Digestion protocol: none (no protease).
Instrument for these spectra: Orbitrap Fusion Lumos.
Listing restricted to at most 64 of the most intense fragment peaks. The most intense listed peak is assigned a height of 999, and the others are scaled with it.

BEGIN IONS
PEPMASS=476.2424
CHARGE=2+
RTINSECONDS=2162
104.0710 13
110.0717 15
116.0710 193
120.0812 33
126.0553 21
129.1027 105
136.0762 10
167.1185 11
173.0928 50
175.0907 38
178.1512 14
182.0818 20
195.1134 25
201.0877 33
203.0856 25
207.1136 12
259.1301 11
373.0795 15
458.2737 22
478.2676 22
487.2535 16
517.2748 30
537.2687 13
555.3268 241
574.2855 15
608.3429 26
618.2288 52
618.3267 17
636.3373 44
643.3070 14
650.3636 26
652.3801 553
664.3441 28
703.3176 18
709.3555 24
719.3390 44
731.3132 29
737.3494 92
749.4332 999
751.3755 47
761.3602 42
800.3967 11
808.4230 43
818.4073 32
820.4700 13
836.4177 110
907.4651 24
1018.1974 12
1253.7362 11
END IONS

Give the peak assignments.
y1 +P = 116.0710 | b2 +AE = 201.0877 | b5 +GTK = 487.2535 | b6 +S = 574.2855 | b7 +Y = 737.3494 | b8 +V = 836.4177 | b7-H2O = 719.3390 | b8-H2O = 818.4073 | a2 = 173.0928 | a7 = 709.3555 | a8 = 808.4230 | immonium Y = 136.0762

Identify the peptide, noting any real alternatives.
  AEGTKSYVP, 99%

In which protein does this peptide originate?
Kinesin heavy chain isoform 5A (KIF5A, Q12840), residues 270 to 278.

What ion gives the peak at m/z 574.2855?
Assignment for m/z 574.2855: b6, i.e. the first 6 residues (AEGTKS), charge 1+.